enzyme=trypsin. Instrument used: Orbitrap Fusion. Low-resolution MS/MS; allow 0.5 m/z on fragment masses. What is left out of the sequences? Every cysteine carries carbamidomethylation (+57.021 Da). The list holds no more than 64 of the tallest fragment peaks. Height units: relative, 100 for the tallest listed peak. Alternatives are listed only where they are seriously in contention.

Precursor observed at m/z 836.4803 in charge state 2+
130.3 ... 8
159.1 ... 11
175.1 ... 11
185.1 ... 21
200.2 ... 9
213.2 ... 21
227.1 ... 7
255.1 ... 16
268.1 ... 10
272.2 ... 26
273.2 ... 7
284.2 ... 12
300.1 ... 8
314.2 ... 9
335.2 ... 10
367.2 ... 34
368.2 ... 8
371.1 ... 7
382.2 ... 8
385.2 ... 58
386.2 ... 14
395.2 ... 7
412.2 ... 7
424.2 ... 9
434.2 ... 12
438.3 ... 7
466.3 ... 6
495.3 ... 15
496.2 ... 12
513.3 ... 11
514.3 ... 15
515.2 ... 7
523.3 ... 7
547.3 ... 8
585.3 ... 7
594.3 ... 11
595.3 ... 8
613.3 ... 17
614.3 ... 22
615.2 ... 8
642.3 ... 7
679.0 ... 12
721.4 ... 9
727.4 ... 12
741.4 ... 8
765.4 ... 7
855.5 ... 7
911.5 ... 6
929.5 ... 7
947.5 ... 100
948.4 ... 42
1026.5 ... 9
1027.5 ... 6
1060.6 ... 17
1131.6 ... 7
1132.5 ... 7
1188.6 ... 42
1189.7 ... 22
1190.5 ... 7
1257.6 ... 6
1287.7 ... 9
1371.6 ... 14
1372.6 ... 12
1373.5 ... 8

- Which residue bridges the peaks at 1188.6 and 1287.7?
  The match is valine (V): gap 99.1, residue mass 99.1.

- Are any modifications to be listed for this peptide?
  Modifications to report: none.

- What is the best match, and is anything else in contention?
  * VLATVGAIPESSLVSTK, 99%

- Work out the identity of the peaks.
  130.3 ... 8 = unassigned
159.1 ... 11 = unassigned
175.1 ... 11 = unassigned
185.1 ... 21 = a2
200.2 ... 9 = unassigned
213.2 ... 21 = b2
227.1 ... 7 = unassigned
255.1 ... 16 = unassigned
268.1 ... 10 = unassigned
272.2 ... 26 = unassigned
273.2 ... 7 = unassigned
284.2 ... 12 = b3
300.1 ... 8 = unassigned
314.2 ... 9 = unassigned
335.2 ... 10 = y3
367.2 ... 34 = b4-H2O
368.2 ... 8 = b4-H2O M+1
371.1 ... 7 = unassigned
382.2 ... 8 = unassigned
385.2 ... 58 = b4
386.2 ... 14 = b4 M+1
395.2 ... 7 = unassigned
412.2 ... 7 = unassigned
424.2 ... 9 = unassigned
434.2 ... 12 = y4
438.3 ... 7 = unassigned
466.3 ... 6 = b5-H2O
495.3 ... 15 = unassigned
496.2 ... 12 = unassigned
513.3 ... 11 = a6
514.3 ... 15 = unassigned
515.2 ... 7 = unassigned
523.3 ... 7 = b6-H2O
547.3 ... 8 = y5
585.3 ... 7 = unassigned
594.3 ... 11 = b7-H2O
595.3 ... 8 = unassigned
613.3 ... 17 = unassigned
614.3 ... 22 = unassigned
615.2 ... 8 = unassigned
642.3 ... 7 = unassigned
679.0 ... 12 = unassigned
721.4 ... 9 = y7
727.4 ... 12 = unassigned
741.4 ... 8 = unassigned
765.4 ... 7 = unassigned
855.5 ... 7 = unassigned
911.5 ... 6 = unassigned
929.5 ... 7 = y9-H2O
947.5 ... 100 = y9
948.4 ... 42 = y9 M+1
1026.5 ... 9 = unassigned
1027.5 ... 6 = unassigned
1060.6 ... 17 = y10
1131.6 ... 7 = y11
1132.5 ... 7 = unassigned
1188.6 ... 42 = y12
1189.7 ... 22 = y12 M+1
1190.5 ... 7 = unassigned
1257.6 ... 6 = unassigned
1287.7 ... 9 = y13
1371.6 ... 14 = unassigned
1372.6 ... 12 = unassigned
1373.5 ... 8 = unassigned

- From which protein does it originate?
  Glycogen debranching enzyme GlgX (Tery_1895, Q114C4), residues 579 to 595.

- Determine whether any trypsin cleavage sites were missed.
  No missed cleavages.

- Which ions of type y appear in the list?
  y3, y4, y5, y7, y9, y10, y11, y12 and y13.